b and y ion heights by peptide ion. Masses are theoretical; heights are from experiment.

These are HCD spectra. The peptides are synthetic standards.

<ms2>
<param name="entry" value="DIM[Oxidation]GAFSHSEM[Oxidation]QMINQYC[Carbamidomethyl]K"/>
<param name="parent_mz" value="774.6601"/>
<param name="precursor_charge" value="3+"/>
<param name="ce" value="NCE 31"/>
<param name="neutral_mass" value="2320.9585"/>
<mz_array>147.113 229.118 307.143 376.154 470.207 598.265 683.774 712.308 825.392 836.350 909.884 956.433 973.913 1047.431</mz_array>
<intensity_array>25 100 54 27 45 23 4 65 36 13 12 15 31 31</intensity_array>
<label>"y1" "b2" "y2" "b3" "y3" "y4" "b12^2" "y5" "y6" "y13^2" "y14^2" "y7" "y16^2" "y17^2"</label>
</ms2>

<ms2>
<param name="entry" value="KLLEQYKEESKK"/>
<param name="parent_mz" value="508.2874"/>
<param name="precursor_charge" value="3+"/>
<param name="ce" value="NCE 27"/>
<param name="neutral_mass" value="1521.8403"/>
<mz_array>147.113 242.186 275.208 306.689 310.666 355.270 362.240 374.714 452.269 456.245 484.313 491.282 516.790 520.275 581.311 584.796 612.372 620.325 624.827 641.338 688.875 697.880 748.420 775.435 903.530 911.483 1032.572 1039.542 1161.615 1168.584 1248.647</mz_array>
<intensity_array>33 7 3 1 2 4 9 4 1 4 5 7 3 9 4 12 4 16 4 71 40 100 5 5 1 3 1 2 1 2 3</intensity_array>
<label>"y1" "b2" "y2" "b5^2" "y5^2" "b3" "y3" "y6^2" "b7^2" "y7^2" "b4" "y4" "b8^2" "y8^2" "b9^2" "y9^2" "b5" "y5" "b10^2" "y10^2" "b11^2" "y11^2" "y6" "b6" "b7" "y7" "b8" "y8" "b9" "y9" "b10"</label>
</ms2>

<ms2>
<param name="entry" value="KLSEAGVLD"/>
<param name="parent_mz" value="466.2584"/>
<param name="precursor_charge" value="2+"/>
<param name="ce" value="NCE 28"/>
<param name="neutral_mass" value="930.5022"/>
<mz_array>134.045 242.186 247.129 293.663 343.198 346.197 399.740 403.219 458.261 474.256 529.298 586.320 685.388 690.330 798.472</mz_array>
<intensity_array>26 1 39 1 3 1 1 1 1 1 3 17 100 1 21</intensity_array>
<label>"y1" "b2" "y2" "b6^2" "b7^2" "y3" "b8^2" "y4" "b4" "y5" "b5" "b6" "b7" "y7" "b8"</label>
</ms2>

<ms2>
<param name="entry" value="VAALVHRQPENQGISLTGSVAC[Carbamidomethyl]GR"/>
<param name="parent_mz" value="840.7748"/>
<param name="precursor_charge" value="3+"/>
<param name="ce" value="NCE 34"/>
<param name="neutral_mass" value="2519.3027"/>
<mz_array>171.113 175.119 232.140 242.150 355.234 392.171 438.264 463.208 551.312 562.277 591.361 608.333 649.309 672.363 700.873 706.330 747.462 757.415 807.378 875.521 920.462 965.482 1007.494 1034.011 1083.545 1101.616 1120.578 1140.087 1175.606 1177.599 1215.659 1305.658 1400.739 1419.701</mz_array>
<intensity_array>50 19 9 75 32 6 12 20 8 8 10 6 19 18 33 53 15 12 73 21 32 22 100 51 22 11 14 7 11 30 8 9 7 7</intensity_array>
<label>"b2" "y1" "y2" "b3" "b4" "y3" "b8^2" "y4" "b10^2" "y5" "b6" "b11^2" "y6" "b12^2" "b13^2" "y7" "b7" "b14^2" "y8" "b8" "y9" "y18^2" "y10" "y19^2" "y20^2" "b10" "y11" "y21^2" "y22^2" "y12" "b11" "y13" "b13" "y14"</label>
</ms2>

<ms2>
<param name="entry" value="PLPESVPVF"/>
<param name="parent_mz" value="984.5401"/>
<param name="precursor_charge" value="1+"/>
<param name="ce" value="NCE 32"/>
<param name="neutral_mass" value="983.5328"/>
<mz_array>166.086 211.144 265.155 308.197 362.207 437.239 461.276 524.271 623.340 720.393 774.403 819.461</mz_array>
<intensity_array>2 59 10 13 100 64 11 59 27 5 20 2</intensity_array>
<label>"y1" "b2" "y2" "b3" "y3" "b4" "y4" "b5" "b6" "b7" "y7" "b8"</label>
</ms2>

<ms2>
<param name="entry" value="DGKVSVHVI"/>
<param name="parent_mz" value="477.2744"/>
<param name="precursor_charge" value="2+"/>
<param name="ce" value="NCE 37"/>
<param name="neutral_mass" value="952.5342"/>
<mz_array>132.102 173.056 231.170 301.151 362.193 368.229 391.250 400.219 411.727 419.761 487.251 554.330 586.320 653.398 723.378 838.515</mz_array>
<intensity_array>17 9 29 16 57 38 3 30 5 4 24 18 100 16 48 4</intensity_array>
<label>"y1" "b2" "y2" "b3" "b7^2" "y3" "y7^2" "b4" "b8^2" "y8^2" "b5" "y5" "b6" "y6" "b7" "y8"</label>
</ms2>

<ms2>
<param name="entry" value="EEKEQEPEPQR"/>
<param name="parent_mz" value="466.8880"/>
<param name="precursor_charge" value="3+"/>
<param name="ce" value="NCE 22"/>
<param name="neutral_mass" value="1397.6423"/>
<mz_array>175.119 200.619 313.666 387.169 400.230 500.217 529.273 570.786 626.326 635.307 644.289 773.331</mz_array>
<intensity_array>2 20 100 7 98 5 11 8 86 3 2 15</intensity_array>
<label>"y1" "y3^2" "y5^2" "b6^2" "y3" "b8^2" "y4" "y9^2" "y5" "y10^2" "b5" "b6"</label>
</ms2>

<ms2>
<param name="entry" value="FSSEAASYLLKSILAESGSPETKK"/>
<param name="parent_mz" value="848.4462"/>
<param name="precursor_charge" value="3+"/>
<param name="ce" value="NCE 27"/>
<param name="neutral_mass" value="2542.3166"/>
<mz_array>147.113 235.108 275.208 322.140 373.706 376.255 417.222 451.182 481.743 505.298 517.262 522.219 573.804 593.257 599.311 602.351 630.346 642.827 673.862 680.289 689.383 699.369 737.909 746.404 755.911 791.430 794.451 833.436 850.993 899.467 932.525 956.436 962.479 971.494 976.041 1011.560 1033.516 1047.078 1069.520 1111.599 1146.600 1155.115 1197.615 1198.631 1199.113 1259.684 1284.647 1346.716 1397.731 1474.811 1510.815</mz_array>
<intensity_array>11 100 9 11 2 20 16 27 16 1 23 27 32 17 5 35 9 19 9 6 15 10 25 49 6 6 21 73 22 3 33 7 47 2 79 94 60 79 6 29 52 95 2 36 44 5 9 13 8 4 4</intensity_array>
<label>"y1" "b2" "y2" "b3" "y7^2" "y3" "y8^2" "b4" "y9^2" "y4" "y10^2" "b5" "y11^2" "b6" "b11^2" "y5" "y12^2" "b12^2" "y13^2" "b7" "y6" "b13^2" "y14^2" "y7" "b14^2" "b15^2" "y15^2" "y8" "y16^2" "b17^2" "y17^2" "b9" "y9" "b19^2" "y18^2" "y19^2" "y10" "y20^2" "b10" "y21^2" "y11" "y22^2" "b11" "y23^2" "b23^2" "y12" "b12" "y13" "b13" "y14" "b14"</label>
</ms2>

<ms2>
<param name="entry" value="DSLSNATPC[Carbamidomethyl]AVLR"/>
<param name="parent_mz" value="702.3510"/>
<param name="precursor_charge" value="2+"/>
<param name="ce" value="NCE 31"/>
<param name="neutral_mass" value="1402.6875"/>
<mz_array>175.119 203.066 288.203 316.150 358.200 387.271 403.182 408.723 458.309 517.225 544.779 588.262 601.322 618.339 689.310 715.392 816.440 887.477 1001.520 1088.552 1201.636</mz_array>
<intensity_array>11 9 8 9 5 3 7 2 3 2 1 9 1 3 3 100 47 28 27 29 1</intensity_array>
<label>"y1" "b2" "y2" "b3" "y6^2" "y3" "b4" "y7^2" "y4" "b5" "y10^2" "b6" "y11^2" "y5" "b7" "y6" "y7" "y8" "y9" "y10" "y11"</label>
</ms2>

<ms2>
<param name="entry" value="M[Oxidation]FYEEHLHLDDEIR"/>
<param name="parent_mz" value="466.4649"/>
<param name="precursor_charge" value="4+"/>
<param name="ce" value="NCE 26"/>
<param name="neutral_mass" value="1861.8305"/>
<mz_array>175.119 266.640 288.203 295.111 380.695 383.200 417.246 426.214 449.225 458.174 469.228 505.767 523.583 532.273 552.234 572.606 574.296 638.818 647.299 703.339 760.384 784.871 897.442</mz_array>
<intensity_array>28 6 77 8 28 22 35 16 12 6 22 24 100 81 6 31 22 26 93 41 17 11 10</intensity_array>
<label>"y1" "y4^2" "y2" "b2" "y6^2" "y9^3" "y3" "y10^3" "y7^2" "b3" "y11^3" "y8^2" "y12^3" "y4" "b8^2" "y13^3" "y9^2" "y10^2" "y5" "y11^2" "y6" "y12^2" "y7"</label>
</ms2>

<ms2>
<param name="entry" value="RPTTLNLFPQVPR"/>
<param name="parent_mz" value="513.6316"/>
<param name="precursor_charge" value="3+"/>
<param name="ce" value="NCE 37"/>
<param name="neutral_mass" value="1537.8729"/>
<mz_array>175.119 254.161 272.172 298.679 342.195 371.240 398.737 456.257 499.299 569.341 596.352 683.383 743.420 796.468 856.504 943.536</mz_array>
<intensity_array>4 2 9 17 2 7 3 7 11 10 100 52 8 29 1 5</intensity_array>
<label>"y1" "b2" "y2" "y5^2" "b6^2" "y3" "b7^2" "b4" "y4" "b5" "y5" "b6" "y6" "b7" "y7" "b8"</label>
</ms2>

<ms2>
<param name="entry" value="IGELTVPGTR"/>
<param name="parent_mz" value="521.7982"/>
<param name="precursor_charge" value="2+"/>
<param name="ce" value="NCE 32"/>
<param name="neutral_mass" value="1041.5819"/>
<mz_array>171.113 175.119 265.158 276.167 300.155 333.188 372.224 430.241 436.745 514.287 529.309 613.356 630.357 743.441 872.484 929.505</mz_array>
<intensity_array>26 3 1 1 53 3 1 100 1 2 33 1 87 40 13 54</intensity_array>
<label>"b2" "y1" "y5^2" "y2" "b3" "y3" "y7^2" "y4" "y8^2" "b5" "y5" "b6" "y6" "y7" "y8" "y9"</label>
</ms2>

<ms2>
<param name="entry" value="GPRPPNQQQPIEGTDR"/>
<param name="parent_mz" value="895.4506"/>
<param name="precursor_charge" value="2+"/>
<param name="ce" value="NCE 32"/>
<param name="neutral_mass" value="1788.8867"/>
<mz_array>155.081 175.119 311.183 448.215 577.258 740.363 787.394 818.414 875.448 1003.507 1043.512 1213.644 1342.686 1382.666 1479.719 1615.782</mz_array>
<intensity_array>5 100 64 48 13 86 11 26 9 21 8 12 45 12 56 53</intensity_array>
<label>"b2" "y1" "b3" "y4" "y5" "y13^2" "y7" "y14^2" "b8" "b9" "y9" "b11" "b12" "y12" "y13" "b15"</label>
</ms2>